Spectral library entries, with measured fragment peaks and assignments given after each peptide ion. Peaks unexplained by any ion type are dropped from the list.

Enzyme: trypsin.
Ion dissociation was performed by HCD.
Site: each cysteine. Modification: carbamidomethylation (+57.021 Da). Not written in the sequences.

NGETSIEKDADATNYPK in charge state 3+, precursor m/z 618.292
172.073	69	b2
244.165	100	y2
284.091	28	b3-NH3
301.116	59	b3
626.288	26	y11^2+
682.850	28	y12^2+
693.357	41	y6
726.347	33	y13^2+
776.878	47	y14^2+
808.385	35	y7
879.416	40	y8
994.453	69	y9
1122.545	31	y10
1251.576	28	y11
P(correct): 99%

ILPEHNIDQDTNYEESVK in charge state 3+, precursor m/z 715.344
199.181	100	a2
227.174	24	b2
252.108	8	int HN
293.114	7	int YE
333.212	12	y3
364.161	11	int PEH
462.260	11	y4
478.200	16	int PEHN
591.291	24	y5
706.312	20	int PEHNID
754.356	19	y6
837.870	13	y14-NH3^2+
846.379	25	y14^2+
868.401	14	y7
950.412	14	y16-H2O^2+
959.435	44	y16^2+
969.455	18	y8
1084.466	16	y9
1212.525	8	y10
1327.552	17	y11
1440.629	10	y12
P(correct): 99%

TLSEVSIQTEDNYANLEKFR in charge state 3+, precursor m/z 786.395
173.128	6	int LS-CO
175.119	6	y1
187.144	100	a2
189.087	4	int SE-CO
201.124	5	int LS
215.139	23	b2
217.081	14	int SE
298.138	3	int SEV-H2O
302.172	5	b3
316.152	7	int SEV
322.187	4	y2
329.185	5	int SIQ
330.167	2	int LSE
413.204	7	b4-H2O
431.214	4	b4
450.285	5	y3
579.328	6	y4
699.836	4	y11^2+
750.366	9	y12^2+
805.381	7	y13-H2O^2+
805.888	13	y13-H2O^2+ isotope
814.389	9	y13^2+
877.489	11	y7
914.447	13	y15^2+
914.948	16	y15^2+ isotope
963.978	3	y16^2+
1040.556	7	y8
1063.510	4	y18-NH3^2+
1154.593	11	y9
1269.622	10	y10
1398.664	8	y11
1482.702	3	y12-NH3
1499.711	17	y12
1610.753	6	y13-NH3
1627.762	8	y13
P(correct): 99%